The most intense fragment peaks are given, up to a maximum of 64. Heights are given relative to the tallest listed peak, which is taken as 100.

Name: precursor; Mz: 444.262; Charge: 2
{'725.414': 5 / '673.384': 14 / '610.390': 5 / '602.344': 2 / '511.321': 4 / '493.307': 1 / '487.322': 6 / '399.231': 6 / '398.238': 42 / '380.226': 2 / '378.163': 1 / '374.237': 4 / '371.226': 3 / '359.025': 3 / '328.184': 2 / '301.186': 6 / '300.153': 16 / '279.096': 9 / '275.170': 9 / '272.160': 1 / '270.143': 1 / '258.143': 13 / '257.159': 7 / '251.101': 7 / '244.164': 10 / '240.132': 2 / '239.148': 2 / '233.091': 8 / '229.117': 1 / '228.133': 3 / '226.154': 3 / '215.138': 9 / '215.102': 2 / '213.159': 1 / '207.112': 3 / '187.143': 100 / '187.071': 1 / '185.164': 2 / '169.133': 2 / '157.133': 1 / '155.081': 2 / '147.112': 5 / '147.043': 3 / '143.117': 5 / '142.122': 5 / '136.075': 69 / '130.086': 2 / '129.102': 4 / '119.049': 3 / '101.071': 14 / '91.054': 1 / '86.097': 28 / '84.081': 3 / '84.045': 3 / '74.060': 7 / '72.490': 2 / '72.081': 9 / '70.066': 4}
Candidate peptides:
- TIADLVQK, probability 99%
Modifications: none | Formula: C39H70N10O13 | Theoretical neutral mass: 886.5124 Da | Intensity explained: 57% | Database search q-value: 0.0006 | Protein match: DNA-directed RNA polymerase subunit alpha (rpoA, A0A0K2G9L2) | Order taken from the database: T1-I2
Assignments:
a2 187.143
Imm-L/I 86.097
internal IAD 300.153
Imm-Q 101.071
y6 673.384
y2-NH3 258.143
y4(2+) 244.164
Imm-V 72.081
y2 275.170
b2 215.138
y2-H2O 257.159
a1 74.060
y4 487.322
y1 147.112
y3 374.237
y1-H2O 129.102
Imm-Q-NH3 84.045
internal VQ 228.133
Imm-K-NH3 84.081
internal LV-CO 185.164
y5 602.344
y1-NH3 130.086
internal DLV 328.184
internal LV 213.159
internal DL 229.117
internal AD 187.071
Probable second peptide in the scan: YDVIPGPK (2+, m/z 444.74): b2 279.096, y3 301.186, b3 378.163, y4 398.238, y5 511.321, y6 610.390, y7 725.414

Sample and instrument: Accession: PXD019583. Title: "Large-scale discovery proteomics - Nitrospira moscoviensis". The sample was obtained from Nitrospira moscoviensis. Sample details: run type: fraction series; strain: M-1; genome: NZ_CP011801.1; material: cells; medium: NOB mineral salts medium with nitrite; setting: membrane bioreactor, steady state; extract: soluble protein fraction, high pH reversed-phase fractionated; fraction: high pH fraction 3. The digest was prepared with trypsin. Instrument of acquisition: Q Exactive.